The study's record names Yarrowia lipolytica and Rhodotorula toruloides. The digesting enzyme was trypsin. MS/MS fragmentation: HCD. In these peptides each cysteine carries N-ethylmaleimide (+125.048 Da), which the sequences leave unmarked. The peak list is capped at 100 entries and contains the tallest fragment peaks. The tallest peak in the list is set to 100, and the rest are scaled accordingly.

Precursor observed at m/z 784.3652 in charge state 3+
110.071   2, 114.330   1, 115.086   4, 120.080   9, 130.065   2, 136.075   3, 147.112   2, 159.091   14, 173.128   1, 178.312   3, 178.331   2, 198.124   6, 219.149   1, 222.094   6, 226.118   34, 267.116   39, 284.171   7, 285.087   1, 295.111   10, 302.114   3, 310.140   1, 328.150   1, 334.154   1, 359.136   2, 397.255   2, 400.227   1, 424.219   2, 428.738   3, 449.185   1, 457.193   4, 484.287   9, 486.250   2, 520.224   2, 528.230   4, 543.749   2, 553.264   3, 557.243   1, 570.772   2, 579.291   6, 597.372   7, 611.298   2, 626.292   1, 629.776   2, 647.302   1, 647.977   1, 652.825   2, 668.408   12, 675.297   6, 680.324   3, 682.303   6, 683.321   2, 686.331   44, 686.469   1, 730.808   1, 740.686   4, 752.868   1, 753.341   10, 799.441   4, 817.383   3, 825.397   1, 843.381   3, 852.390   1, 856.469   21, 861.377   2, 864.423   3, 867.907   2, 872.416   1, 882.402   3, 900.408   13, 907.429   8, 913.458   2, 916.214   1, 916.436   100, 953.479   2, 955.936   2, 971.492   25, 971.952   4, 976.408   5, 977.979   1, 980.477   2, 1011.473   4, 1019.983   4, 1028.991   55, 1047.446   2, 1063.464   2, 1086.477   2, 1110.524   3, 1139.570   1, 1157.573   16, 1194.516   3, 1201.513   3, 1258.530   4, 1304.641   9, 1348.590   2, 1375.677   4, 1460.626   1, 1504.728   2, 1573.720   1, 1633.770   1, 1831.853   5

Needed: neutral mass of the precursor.
2350.074 Da; that is (m/z − 1.00728) times 3.

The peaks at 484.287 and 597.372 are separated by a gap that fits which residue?
The gap amounts to 113.085; the matching residue is leucine or isoleucine (L/I) at residue mass 113.084.

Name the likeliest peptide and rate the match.
MYPQPTEEAFWDGMAISLHK (confidence 0.99)

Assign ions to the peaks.
imm. H = 110.071; imm. F = 120.080; imm. Y = 136.075; y1 = 147.112; imm. W = 159.091; PQ-CO internal = 198.124; PQ internal = 226.118; a2 = 267.116; y2 = 284.171; b2 = 295.111; WD internal = 302.114; PTE-H2O internal = 310.140; PTE internal = 328.150; FW internal = 334.154; WDG internal = 359.136; y3 = 397.255; y7^2 = 400.227; PQPT internal = 424.219; y8^2 = 428.738; FWD internal = 449.185; PTEE internal = 457.193; y4 = 484.287; y9^2 = 486.250; b4 = 520.224; PTEEA internal = 528.230; PQPTE internal = 553.264; y10-NH3^2 = 570.772; y10^2 = 579.291; y5 = 597.372; y11^2 = 652.825; y6 = 668.408; PTEEAF internal = 675.297; PQPTEE internal = 682.303; y18^3 = 686.331; y19^3 = 740.686; y13^2 = 752.868; y7 = 799.441; y14^2 = 817.383; y8 = 856.469; y15^2 = 867.907; y16-H2O^2 = 907.429; y16^2 = 916.436; y9-H2O = 953.479; y9 = 971.492; y17-NH3^2 = 971.952; b8 = 976.408; y17^2 = 980.477; y18-H2O^2 = 1019.983; y18^2 = 1028.991; b9 = 1047.446; y19^2 = 1110.524; y10-H2O = 1139.570; y10 = 1157.573; b10 = 1194.516; y11 = 1304.641; y12 = 1375.677; y13 = 1504.728; y14 = 1633.770; y16 = 1831.853